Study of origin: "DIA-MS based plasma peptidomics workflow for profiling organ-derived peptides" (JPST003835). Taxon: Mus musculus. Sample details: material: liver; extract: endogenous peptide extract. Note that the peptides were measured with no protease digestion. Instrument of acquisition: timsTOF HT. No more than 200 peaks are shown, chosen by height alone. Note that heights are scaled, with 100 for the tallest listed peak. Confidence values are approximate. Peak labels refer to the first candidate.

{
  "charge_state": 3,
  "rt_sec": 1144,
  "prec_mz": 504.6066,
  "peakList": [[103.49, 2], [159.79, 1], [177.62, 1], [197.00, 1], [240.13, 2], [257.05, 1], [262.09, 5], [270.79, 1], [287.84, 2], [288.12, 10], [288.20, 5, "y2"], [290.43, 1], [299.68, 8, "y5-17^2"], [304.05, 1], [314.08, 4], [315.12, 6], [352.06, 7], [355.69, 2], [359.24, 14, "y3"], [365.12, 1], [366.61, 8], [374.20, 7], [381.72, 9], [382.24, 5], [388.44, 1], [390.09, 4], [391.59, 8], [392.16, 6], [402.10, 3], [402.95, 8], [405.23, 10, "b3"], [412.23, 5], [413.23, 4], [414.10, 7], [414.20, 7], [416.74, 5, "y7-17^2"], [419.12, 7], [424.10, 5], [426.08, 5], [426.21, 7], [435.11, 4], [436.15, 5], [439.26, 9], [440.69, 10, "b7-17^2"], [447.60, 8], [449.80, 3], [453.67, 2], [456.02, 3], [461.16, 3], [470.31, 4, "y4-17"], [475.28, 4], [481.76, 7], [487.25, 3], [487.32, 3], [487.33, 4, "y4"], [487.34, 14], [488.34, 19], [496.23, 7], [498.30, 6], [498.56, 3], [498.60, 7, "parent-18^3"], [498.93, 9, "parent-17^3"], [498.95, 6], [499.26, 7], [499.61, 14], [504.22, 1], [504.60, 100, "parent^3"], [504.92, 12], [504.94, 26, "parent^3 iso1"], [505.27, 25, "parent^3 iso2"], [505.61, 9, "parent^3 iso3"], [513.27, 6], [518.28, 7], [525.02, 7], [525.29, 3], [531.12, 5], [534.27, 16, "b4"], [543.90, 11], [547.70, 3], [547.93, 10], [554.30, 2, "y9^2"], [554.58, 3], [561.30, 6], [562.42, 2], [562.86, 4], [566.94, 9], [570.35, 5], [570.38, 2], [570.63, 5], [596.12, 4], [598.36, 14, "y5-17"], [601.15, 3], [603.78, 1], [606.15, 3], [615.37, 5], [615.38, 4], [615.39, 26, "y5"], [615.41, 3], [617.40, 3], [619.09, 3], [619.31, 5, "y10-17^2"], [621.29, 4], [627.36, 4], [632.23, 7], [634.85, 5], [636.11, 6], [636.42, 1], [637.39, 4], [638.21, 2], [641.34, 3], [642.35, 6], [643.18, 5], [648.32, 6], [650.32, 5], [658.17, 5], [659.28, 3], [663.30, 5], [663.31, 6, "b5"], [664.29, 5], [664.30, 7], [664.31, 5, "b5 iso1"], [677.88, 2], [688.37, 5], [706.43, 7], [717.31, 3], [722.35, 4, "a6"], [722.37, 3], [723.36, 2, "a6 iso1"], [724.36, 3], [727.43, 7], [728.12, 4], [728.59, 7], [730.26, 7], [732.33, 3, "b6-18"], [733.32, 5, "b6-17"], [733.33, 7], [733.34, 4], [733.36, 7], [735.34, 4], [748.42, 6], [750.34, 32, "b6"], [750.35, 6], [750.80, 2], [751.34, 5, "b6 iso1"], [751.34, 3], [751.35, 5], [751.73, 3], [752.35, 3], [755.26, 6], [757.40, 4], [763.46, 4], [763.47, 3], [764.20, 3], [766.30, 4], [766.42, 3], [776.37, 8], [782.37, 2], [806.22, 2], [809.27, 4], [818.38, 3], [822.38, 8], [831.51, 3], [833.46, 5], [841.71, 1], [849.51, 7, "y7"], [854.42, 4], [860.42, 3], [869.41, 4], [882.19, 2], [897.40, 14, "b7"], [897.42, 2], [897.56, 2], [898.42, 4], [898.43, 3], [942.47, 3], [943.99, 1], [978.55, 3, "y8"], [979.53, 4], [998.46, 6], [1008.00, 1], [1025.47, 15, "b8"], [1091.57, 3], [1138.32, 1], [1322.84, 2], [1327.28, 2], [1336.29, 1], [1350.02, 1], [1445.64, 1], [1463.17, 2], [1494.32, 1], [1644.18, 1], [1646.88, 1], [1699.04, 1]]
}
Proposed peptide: RTFEESFQKALR
Confidence: confident
Lower-ranked matches: n/a
Modifications: none
Formula: C67H106N20O20
Calculated monoisotopic mass: 1510.7892 Da
Source protein: Carbamoyl-phosphate synthase [ammonia], mitochondrial (Cps1, Q8C196)
Organism: Mus musculus
Order taken from the database: R1-F3, L11-R12